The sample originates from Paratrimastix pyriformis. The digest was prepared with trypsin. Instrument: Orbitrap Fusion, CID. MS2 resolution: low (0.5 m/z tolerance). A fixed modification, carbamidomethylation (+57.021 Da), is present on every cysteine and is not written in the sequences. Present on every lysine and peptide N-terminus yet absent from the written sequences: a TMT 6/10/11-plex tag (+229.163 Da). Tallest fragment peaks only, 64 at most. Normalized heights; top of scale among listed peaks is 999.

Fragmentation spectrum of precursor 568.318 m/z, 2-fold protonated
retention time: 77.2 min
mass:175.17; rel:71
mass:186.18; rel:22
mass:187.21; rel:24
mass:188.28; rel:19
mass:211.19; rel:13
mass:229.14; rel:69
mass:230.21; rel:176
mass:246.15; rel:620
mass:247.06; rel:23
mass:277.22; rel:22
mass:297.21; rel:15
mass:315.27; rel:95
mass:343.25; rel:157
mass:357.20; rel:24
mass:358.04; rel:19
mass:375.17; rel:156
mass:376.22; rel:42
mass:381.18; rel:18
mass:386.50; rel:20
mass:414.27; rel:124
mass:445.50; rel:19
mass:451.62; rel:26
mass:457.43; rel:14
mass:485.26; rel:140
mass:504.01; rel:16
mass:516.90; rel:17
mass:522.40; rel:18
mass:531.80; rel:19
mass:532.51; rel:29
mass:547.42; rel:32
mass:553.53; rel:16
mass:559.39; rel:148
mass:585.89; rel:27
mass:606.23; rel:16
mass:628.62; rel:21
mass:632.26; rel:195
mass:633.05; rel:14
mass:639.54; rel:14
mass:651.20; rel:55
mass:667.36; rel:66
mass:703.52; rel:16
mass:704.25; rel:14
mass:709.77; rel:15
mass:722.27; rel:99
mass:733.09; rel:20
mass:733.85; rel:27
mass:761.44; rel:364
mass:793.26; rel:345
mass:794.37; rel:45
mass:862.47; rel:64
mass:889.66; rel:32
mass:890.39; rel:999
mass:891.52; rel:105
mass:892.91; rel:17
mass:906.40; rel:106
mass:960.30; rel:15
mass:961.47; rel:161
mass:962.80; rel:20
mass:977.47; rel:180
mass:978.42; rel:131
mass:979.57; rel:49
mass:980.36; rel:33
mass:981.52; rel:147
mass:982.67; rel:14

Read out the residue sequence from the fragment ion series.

Precursor: m/z 568.318; charge: 2+; neutral mass: 1134.621 Da.

y ions in order from the C-terminus, measured from water plus a proton (19.018):
y1 175.17: +156.15 = R
y2 246.15: +70.98 = A
y3 375.17: +129.02 = E
y5 651.20: +276.03 = possibly E + F, or E + M(+15.99), or L/I + Y (order not shown)
y6 722.27: +71.07 = A
y7 793.26: +70.99 = A
Beyond the last y ion, up to the whole peptide (MH+): 342.37 = L/I with the terminal +229.16

We read the b series from the N-terminus, starting from a proton (1.007):
b1 343.25: +342.24 = L/I with the terminal +229.16
b2 414.27: +71.02 = A
b3 485.26: +70.99 = A
b4 632.26: +147.00 = F
b5 761.44: +129.18 = E
b6 890.39: +128.95 = E
b7 961.47: +71.08 = A
Between the last b ion and the whole peptide (MH+ - H2O): 156.15 = R

The matched sequence, IAAFEEAR, has a theoretical mass of 1134.624 Da. The steps do not tell L from I, so the letters chosen there are not shown by the ladders.

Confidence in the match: 99%
Fragment annotation:
y1	175.17
y2-NH3	229.14
y2	246.15
a1	315.27
b1	343.25
y3-H2O	357.20
y3	375.17
y3 M+1	376.22
b2	414.27
b3	485.26
parent-H2O 2+	559.39
b4	632.26
y5	651.20
y6	722.27
b5	761.44
y7	793.26
y7 M+1	794.37
a6	862.47
b6	890.39
b6 M+1	891.52
b7	961.47